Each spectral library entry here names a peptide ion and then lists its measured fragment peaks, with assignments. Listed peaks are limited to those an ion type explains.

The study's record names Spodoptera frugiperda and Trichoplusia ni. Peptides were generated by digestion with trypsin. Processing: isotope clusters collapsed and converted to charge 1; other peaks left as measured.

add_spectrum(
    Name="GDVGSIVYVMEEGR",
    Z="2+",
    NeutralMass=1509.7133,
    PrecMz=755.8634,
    ions=[(129.102, 17, "internal-VG-CO"), (136.076, 21, "imm. Y"), (145.061, 5, "a2"), (157.097, 7, "internal-VG"), (158.092, 6, "y1-NH3"), (173.055, 5, "b2"), (173.129, 29, "internal-SI-CO"), (175.119, 28, "y1"), (185.165, 9, "internal-IV-CO"), (201.123, 23, "internal-SI"), (213.159, 5, "internal-IV"), (232.140, 24, "y2"), (235.143, 7, "internal-VY-CO"), (240.134, 14, "internal-GSI-H2O"), (244.129, 9, "a3"), (258.144, 8, "internal-GSI"), (263.139, 12, "internal-VY"), (272.124, 10, "b3"), (329.148, 7, "b4"), (357.212, 7, "internal-VGSI"), (361.184, 15, "y3"), (398.167, 13, "b5-H2O"), (416.178, 8, "b5"), (490.226, 10, "y4"), (511.252, 8, "b6-H2O"), (621.264, 30, "y5"), (720.333, 34, "y6"), (883.396, 93, "y7"), (982.466, 100, "y8"), (1095.550, 30, "y9"), (1182.581, 18, "y10"), (1239.603, 33, "y11")]
)
Confidence: almost certain, 99%

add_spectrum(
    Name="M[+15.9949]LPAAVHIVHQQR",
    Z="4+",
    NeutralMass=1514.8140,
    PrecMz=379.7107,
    ions=[(110.072, 100, "imm. H"), (158.092, 11, "y1-NH3"), (175.119, 52, "y1"), (197.129, 7, "b2-CH4SO"), (233.132, 35, "a2"), (240.134, 8, "internal-PAA"), (303.177, 11, "y2"), (308.172, 9, "internal-AVH"), (350.219, 11, "internal-VHI"), (363.206, 11, "y9^3"), (431.236, 21, "y3"), (436.255, 14, "b5-CH4SO"), (476.263, 11, "internal-PAAVH"), (535.322, 6, "b6-CH4SO"), (568.295, 55, "y4"), (667.363, 58, "y5"), (672.383, 10, "b7-CH4SO"), (780.447, 32, "y6"), (917.502, 53, "y7"), (1016.567, 9, "y8"), (1087.614, 13, "y9"), (1158.649, 19, "y10"), (1255.701, 10, "y11")]
)
Confidence: highly likely, 95%